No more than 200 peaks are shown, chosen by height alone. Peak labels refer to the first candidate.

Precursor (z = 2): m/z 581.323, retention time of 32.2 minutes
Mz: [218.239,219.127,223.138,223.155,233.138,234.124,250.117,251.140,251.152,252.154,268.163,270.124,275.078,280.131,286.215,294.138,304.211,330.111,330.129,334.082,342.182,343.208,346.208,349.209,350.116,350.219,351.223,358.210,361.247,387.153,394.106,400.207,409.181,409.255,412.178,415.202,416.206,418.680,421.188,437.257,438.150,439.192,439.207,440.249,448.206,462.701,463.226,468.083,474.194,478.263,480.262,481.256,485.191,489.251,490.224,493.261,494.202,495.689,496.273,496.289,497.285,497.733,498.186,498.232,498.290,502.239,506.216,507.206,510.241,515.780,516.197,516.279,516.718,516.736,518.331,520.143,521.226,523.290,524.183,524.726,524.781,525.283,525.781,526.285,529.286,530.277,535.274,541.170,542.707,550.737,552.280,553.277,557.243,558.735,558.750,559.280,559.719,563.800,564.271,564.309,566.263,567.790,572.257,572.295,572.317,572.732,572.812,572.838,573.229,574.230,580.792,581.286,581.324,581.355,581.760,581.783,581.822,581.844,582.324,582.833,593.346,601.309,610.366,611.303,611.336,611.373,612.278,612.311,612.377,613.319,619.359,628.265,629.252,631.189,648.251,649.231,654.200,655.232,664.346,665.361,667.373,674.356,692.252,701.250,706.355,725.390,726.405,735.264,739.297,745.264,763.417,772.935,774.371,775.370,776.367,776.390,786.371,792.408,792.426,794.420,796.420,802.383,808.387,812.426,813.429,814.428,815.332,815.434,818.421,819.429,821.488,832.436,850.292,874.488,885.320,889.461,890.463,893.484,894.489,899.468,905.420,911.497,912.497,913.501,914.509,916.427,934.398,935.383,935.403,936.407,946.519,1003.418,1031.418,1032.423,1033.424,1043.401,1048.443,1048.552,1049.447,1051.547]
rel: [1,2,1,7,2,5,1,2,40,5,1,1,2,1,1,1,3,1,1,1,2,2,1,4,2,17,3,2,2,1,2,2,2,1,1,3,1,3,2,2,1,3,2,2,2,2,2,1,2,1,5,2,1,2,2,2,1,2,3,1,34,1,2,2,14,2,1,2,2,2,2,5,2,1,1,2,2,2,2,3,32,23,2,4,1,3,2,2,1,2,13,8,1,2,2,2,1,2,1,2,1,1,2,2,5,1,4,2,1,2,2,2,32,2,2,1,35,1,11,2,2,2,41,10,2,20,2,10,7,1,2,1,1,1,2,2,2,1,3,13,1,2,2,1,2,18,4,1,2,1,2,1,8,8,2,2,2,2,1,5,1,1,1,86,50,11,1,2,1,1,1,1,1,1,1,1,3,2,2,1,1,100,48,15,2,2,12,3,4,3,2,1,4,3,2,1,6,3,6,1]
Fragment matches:
a(2): 223.155
b(2)-H2O: 233.138
b(2): 251.152
b(2) 13C: 252.154
internal-LPG: 268.163
y(3): 343.208
b(3): 350.219
b(3) 13C: 351.223
a(4): 409.255
b(4): 437.257
internal-HVSD: 439.192
y(5)-NH3: 480.262
y(5): 497.285
y(10)-H2O^2: 515.780
y(10)^2: 524.781
y(10)^2 13C: 525.283
y(10)^2 13C2: 525.781
b(5): 552.280
prec-H2O^2: 572.317
prec^2: 581.324
y(6)-NH3: 593.346
y(6): 610.366
y(6) 13C: 611.373
y(6) 13C2: 612.377
b(6): 665.361
y(7): 725.390
y(8)-H2O: 794.420
y(8): 812.426
y(8) 13C: 813.429
y(8) 13C2: 814.428
y(8) 13C3: 815.434
b(8): 819.429
b(9): 890.463
y(9)-H2O: 893.484
y(9): 911.497
y(9) 13C: 912.497
y(9) 13C2: 913.501
y(9) 13C3: 914.509
y(10): 1048.552
Candidate: LHVSDLPGAPR
Chance of being right: 0.99
Lower-ranked matches: n/a
Modified residues: none | Explained intensity: 62% | Bond coverage: 8 of 10 | Observed mass: 1160.631 Da | Stretches of unproven order: P7-G8, P10-R11

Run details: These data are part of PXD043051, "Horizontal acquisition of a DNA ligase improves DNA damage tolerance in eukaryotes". The sample derives from Adineta vaga. Sample details: material: whole animal soluble protein extract. Proteins were digested with trypsin. Tandem mass spectra were obtained on timsTOF Pro.